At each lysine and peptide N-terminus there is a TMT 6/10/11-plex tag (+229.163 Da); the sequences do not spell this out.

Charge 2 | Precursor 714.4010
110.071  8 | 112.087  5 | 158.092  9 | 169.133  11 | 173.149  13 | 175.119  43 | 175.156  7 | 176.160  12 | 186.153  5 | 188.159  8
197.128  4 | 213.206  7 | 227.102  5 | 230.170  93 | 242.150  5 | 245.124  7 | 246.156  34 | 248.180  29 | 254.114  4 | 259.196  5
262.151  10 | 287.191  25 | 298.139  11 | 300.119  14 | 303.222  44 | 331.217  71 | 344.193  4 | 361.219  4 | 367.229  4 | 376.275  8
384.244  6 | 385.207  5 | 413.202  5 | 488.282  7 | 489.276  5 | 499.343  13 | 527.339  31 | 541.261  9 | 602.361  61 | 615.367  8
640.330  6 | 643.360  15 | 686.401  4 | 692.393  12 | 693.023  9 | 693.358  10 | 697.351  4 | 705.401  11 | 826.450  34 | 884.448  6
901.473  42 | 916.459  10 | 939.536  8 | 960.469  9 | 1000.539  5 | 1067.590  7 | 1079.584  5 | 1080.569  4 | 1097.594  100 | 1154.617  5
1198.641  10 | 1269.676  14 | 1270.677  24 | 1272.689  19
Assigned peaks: 175.119 -> y1, 262.151 -> y2, 361.219 -> y3, 489.276 -> y4, 602.361 -> y5, 901.473 -> y8, 1000.539 -> y9, 1097.594 -> y10, 331.217 -> b1, 527.339 -> b3, 826.450 -> b6, 939.536 -> b7, 1067.590 -> b8, 158.092 -> y1-NH3, 245.124 -> y2-NH3, 344.193 -> y3-NH3, 884.448 -> y8-NH3, 1079.584 -> y10-H2O, 1080.569 -> y10-NH3, 303.222 -> a1, 499.343 -> a3, 705.401 -> parent-H2O++, 169.133 -> int(PV-CO), 197.128 -> int(PV), 242.150 -> int(IQ), 300.119 -> int(PSD), 413.202 -> int(PSDI), 541.261 -> int(PSDIQ), 640.330 -> int(PSDIQV), 112.087 -> immonium R-NH3, 230.170 -> tag ion
Rank 1: TPVPSDIQVSR (prob. 99%)
PTMs: only the fixed ones | Chemical formula: C59[13C]4H107N16[15N]O20 | Calculated mass: 1426.7983 Da | Matched intensity: 66% | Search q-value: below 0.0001 | Species: Equus caballus | Order taken from the database: P4-D6

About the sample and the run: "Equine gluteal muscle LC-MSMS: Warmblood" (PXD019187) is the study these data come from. Source organism: Equus caballus. Proteolytic enzyme: trypsin. MS used: Q Exactive HF.